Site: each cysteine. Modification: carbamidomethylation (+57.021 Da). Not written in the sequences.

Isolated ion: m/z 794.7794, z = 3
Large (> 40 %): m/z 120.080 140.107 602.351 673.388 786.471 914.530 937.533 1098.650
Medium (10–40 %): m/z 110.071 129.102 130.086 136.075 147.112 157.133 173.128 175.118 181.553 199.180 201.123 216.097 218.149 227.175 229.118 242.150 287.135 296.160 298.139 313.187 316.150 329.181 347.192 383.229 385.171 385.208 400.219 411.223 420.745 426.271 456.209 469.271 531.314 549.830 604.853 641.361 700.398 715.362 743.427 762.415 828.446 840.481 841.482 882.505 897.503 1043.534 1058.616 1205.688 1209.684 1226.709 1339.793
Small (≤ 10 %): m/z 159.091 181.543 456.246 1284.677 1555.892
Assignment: IDSLSAQLSQLQK[Propionyl]QLAAK[Propionyl]EAK
P(correct): 0.90
Chemical formula: C104H180N28O35; Mass error: -0.1 ppm; Bonds covered: 15 of 20; Protein match: Prelamin-A/C (LMNA, P02545); Residues: 299-319; Precursor neutral mass: 2381.316 Da; Order taken from the database: I1-D2, L4-Q7, S9-Q10
Fragment assignments: 129.102: y1-H2O | 130.086: y1-NH3 | 147.112: y1 | 201.123: a2 | 216.097: internal SQ | 218.149: y2 | 229.118: b2 | 242.150: internal QL | 287.135: internal SAQ | 298.139: b3-H2O | 313.187: internal QK[Propionyl] | 316.150: b3 | 329.181: y3-H2O | 347.192: y3 | 385.208: internal AK[Propionyl]E | 400.219: internal LSAQ | 411.223: b4-H2O | 426.271: internal LQK[Propionyl] | 456.246: internal AAK[Propionyl]E | 531.314: y4 | 549.830: y9^2+ | 602.351: y5 | 604.853: y10-H2O^2+ | 673.388: y6 | 715.362: b7 | 786.471: y7 | 828.446: b8 | 897.503: y8-NH3 | 914.530: y8 | 1043.534: b10 | 1098.650: y9 | 1209.684: y10-NH3 | 1226.709: y10 | 1284.677: b12 | 1339.793: y11

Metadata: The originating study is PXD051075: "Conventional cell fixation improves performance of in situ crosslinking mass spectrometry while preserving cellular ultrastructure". The study's record names Escherichia coli and Homo sapiens. enzyme=trypsin. The peptide ions were fragmented by HCD; the mass spectrometer was Orbitrap Eclipse.